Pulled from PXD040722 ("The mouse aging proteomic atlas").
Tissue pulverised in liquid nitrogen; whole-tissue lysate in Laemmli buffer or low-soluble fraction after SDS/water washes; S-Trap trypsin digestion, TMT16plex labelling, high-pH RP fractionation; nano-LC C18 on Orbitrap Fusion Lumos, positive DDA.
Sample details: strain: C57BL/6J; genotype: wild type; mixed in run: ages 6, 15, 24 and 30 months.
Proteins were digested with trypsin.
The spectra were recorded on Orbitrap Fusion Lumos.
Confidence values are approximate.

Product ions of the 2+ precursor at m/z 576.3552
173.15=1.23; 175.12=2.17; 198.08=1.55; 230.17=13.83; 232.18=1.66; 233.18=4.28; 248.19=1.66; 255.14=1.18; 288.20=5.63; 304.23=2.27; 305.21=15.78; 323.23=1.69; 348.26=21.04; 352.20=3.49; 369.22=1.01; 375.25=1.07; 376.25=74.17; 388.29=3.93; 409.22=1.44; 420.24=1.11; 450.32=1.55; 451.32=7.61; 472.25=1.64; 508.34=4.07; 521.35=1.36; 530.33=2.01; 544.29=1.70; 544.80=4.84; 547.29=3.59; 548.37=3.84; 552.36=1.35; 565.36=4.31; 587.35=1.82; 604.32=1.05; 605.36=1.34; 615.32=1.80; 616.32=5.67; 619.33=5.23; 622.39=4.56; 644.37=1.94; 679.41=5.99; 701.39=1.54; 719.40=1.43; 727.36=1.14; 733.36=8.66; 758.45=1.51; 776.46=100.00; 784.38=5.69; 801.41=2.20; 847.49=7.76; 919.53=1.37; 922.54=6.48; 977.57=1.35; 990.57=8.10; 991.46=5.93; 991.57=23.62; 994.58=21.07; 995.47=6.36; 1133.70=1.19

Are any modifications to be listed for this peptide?
Yes, this peptide has a TMTpro tag on the N-terminus and a TMTpro tag on K7.

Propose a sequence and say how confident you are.
[TMTpro]-APGGGGK[TMTpro]
Reliability: confident, 99%

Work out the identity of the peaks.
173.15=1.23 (?); 175.12=2.17 (?); 198.08=1.55 (?); 230.17=13.83 (?); 232.18=1.66 (?); 233.18=4.28 (?); 248.19=1.66 (?); 255.14=1.18 (?); 288.20=5.63 (?); 304.23=2.27 (?); 305.21=15.78 (tag ion); 323.23=1.69 (?); 348.26=21.04 (a1); 352.20=3.49 (?); 369.22=1.01 (?); 375.25=1.07 (?); 376.25=74.17 (b1); 388.29=3.93 (?); 409.22=1.44 (?); 420.24=1.11 (?); 450.32=1.55 (?); 451.32=7.61 (y1); 472.25=1.64 (?); 508.34=4.07 (y2); 521.35=1.36 (?); 530.33=2.01 (b3); 544.29=1.70 (?); 544.80=4.84 (?); 547.29=3.59 (?); 548.37=3.84 (?); 552.36=1.35 (?); 565.36=4.31 (y3); 587.35=1.82 (b4); 604.32=1.05 (?); 605.36=1.34 (y4-NH3); 615.32=1.80 (?); 616.32=5.67 (?); 619.33=5.23 (?); 622.39=4.56 (y4); 644.37=1.94 (b5); 679.41=5.99 (y5); 701.39=1.54 (b6); 719.40=1.43 (?); 727.36=1.14 (?); 733.36=8.66 (?); 758.45=1.51 (?); 776.46=100.00 (y6); 784.38=5.69 (?); 801.41=2.20 (?); 847.49=7.76 (?); 919.53=1.37 (?); 922.54=6.48 (?); 977.57=1.35 (?); 990.57=8.10 (?); 991.46=5.93 (?); 991.57=23.62 (?); 994.58=21.07 (?); 995.47=6.36 (?); 1133.70=1.19 (?)

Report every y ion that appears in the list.
y1, y2, y3, y4, y5 and y6.

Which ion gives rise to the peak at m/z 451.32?
m/z 451.32 is due to y1, that is, the last residue (K), charge 1+.